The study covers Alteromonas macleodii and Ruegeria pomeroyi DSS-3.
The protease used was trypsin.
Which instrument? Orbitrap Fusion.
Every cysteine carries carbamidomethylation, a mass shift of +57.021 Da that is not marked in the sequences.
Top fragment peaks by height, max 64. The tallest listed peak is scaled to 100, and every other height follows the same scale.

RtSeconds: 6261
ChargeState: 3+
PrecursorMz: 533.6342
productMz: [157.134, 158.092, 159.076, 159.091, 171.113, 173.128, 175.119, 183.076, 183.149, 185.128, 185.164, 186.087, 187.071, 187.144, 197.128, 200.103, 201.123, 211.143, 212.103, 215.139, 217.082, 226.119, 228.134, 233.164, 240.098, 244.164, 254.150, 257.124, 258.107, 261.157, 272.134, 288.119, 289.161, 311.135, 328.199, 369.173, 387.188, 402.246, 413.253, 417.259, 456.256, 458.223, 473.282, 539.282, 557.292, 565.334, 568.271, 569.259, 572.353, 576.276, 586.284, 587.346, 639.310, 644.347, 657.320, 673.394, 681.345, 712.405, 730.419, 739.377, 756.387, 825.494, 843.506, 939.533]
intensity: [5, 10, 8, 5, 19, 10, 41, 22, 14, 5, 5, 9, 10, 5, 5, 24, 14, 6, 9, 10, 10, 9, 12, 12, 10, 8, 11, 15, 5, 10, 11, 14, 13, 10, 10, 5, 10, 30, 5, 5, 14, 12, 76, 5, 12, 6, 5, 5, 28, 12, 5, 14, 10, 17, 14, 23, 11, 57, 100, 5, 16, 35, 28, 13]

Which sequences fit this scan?
AQGLTDAVLGTVALNR
Est. probability: 99%

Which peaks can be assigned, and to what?
int(AL-CO) at 157.134, y1-NH3+ at 158.092, int(GT) at 159.076, int(GL) at 171.113, int(TV-CO) at 173.128, y1+ at 175.119, b2-NH3+ at 183.076, int(AL) at 185.128, int(QG) at 186.087, int(DA) at 187.071, int(LT-CO) at 187.144, int(LT-H2O) at 197.128, b2+ at 200.103, int(TV) at 201.123, int(LT) at 215.139, int(TD) at 217.082, int(LN) at 228.134, b3-NH3+ at 240.098, b3+ at 257.124, y2-NH3+ at 272.134, int(TDA) at 288.119, y2+ at 289.161, y6-H2O++ at 328.199, int(GLTD) at 387.188, y3+ at 402.246, y8-H2O++ at 413.253, y4-NH3+ at 456.256, y4+ at 473.282, b6-H2O+ at 568.271, b6-NH3+ at 569.259, y5+ at 572.353, b6+ at 586.284, b7-H2O+ at 639.310, b7+ at 657.320, y6+ at 673.394, y7-H2O+ at 712.405, y7+ at 730.419, b8+ at 756.387, y8-H2O+ at 825.494, y8+ at 843.506

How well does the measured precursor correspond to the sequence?
Compared with the calculated m/z (533.6335), the error amounts to +1.3 ppm.

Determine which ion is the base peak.
Peak m/z 730.419 -> y7+: the last 7 residues (GTVALNR), charge 1+.

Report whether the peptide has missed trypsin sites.
No missed cleavages.

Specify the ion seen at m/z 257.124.
It is b3+ at m/z 257.124: the first 3 residues (AQG), charge 1+.